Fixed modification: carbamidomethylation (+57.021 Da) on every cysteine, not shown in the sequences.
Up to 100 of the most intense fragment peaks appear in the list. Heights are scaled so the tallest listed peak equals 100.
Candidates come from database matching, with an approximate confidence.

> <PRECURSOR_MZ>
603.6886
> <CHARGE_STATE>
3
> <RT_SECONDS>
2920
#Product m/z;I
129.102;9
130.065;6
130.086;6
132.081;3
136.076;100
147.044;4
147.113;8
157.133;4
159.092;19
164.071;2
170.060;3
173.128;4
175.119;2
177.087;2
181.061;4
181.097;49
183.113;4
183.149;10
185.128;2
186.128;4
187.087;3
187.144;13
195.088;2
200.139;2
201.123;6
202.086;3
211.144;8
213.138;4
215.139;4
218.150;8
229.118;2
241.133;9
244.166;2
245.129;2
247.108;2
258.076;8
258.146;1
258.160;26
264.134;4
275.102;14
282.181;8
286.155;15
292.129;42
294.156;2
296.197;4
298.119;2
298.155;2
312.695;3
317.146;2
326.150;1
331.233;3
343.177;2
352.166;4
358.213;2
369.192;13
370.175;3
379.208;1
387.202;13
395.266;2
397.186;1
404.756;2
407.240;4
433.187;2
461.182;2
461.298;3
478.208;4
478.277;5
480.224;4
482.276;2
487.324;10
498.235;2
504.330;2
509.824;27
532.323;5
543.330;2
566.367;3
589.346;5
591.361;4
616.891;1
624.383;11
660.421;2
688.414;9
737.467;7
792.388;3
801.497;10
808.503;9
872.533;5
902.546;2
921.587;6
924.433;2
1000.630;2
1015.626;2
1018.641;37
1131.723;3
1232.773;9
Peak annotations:
- 147.113: y1
- 218.150: y2
- 331.233: y3
- 487.324: y5
- 244.166: y5 2+
- 624.383: y6
- 312.695: y6 2+
- 737.467: y7
- 808.503: y8
- 404.756: y8 2+
- 921.587: y9
- 461.298: y9 2+
- 1018.641: y10
- 509.824: y10 2+
- 1131.723: y11
- 566.367: y11 2+
- 1232.773: y12
- 616.891: y12 2+
- 292.129: b2
- 478.208: b3
- 129.102: y1-H2O
- 130.086: y1-NH3
- 200.139: y2-H2O
- 201.123: y2-NH3
- 275.102: b2-NH3
- 461.182: b3-NH3
- 264.134: a2
- 157.133: internal LA-CO
- 183.149: internal LP-CO
- 185.128: internal LA
- 187.144: internal TL-CO
- 195.088: internal HG
- 211.144: internal LP
- 215.139: internal TL
- 258.160: internal WV-CO
- 282.181: internal PLA
- 286.155: internal WV
- 294.156: internal HGV
- 369.192: internal WVT-H2O
- 379.208: internal ALHG
- 387.202: internal WVT
- 395.266: internal LPLA
- 407.240: internal LHGV
- 532.323: internal PLALH
- 589.346: internal PLALHG
- 136.076: immonium Y
- 159.092: immonium W
ID: YQWVTLPLALHGVIAK (very strong)
PTMs: none | Elemental formula: C88H137N21O20 | Matched intensity: 71% | Backbone bonds with an ion: 13 of 15 | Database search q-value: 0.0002 | Observed mass: 1808.044 Da | Order not shown by the fragments: Y1-Q2, G12-V13

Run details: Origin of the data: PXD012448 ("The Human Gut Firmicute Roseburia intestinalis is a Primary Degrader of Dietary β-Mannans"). Sample origin: Roseburia intestinalis L1-82. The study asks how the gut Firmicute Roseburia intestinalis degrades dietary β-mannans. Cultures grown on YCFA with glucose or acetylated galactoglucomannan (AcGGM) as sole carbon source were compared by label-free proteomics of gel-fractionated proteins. Sample details: strain: L1-82; genome: PRJNA30005; medium: YCFA with 0.5% acetylated galactoglucomannan; time: mid-exponential phase. Proteolysis: trypsin. MS/MS on Q Exactive, fragmentation by HCD.